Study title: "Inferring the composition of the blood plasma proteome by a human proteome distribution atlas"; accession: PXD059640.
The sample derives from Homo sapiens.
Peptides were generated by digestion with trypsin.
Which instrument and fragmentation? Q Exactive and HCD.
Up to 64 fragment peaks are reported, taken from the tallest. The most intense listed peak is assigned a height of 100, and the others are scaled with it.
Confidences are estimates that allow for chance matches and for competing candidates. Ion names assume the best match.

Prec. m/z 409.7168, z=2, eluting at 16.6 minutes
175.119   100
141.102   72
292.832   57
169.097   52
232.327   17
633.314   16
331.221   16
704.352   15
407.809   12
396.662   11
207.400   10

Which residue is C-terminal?
R = arginine.

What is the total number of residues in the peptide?
Number of residues: 7.

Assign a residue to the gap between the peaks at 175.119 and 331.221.
It works out to 156.102, which fits arginine (R) (residue mass 156.101).

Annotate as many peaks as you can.
y1	175.119
y2	331.221
b2	169.097
y5-17	633.314
y6-17	704.352
a2	141.102

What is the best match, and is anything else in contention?
  PAFGDRR: 0.95

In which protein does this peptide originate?
Delta-aminolevulinic acid dehydratase (ALAD, P13716), residues 216 to 222.

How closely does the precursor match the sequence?
m/z calculated: 409.7170. Resulting error: -0.5 ppm.

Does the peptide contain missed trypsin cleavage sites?
1 skipped, after R6.

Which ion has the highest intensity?
Ion y1 is the peak at m/z 175.119: the last residue (R), charge 1+.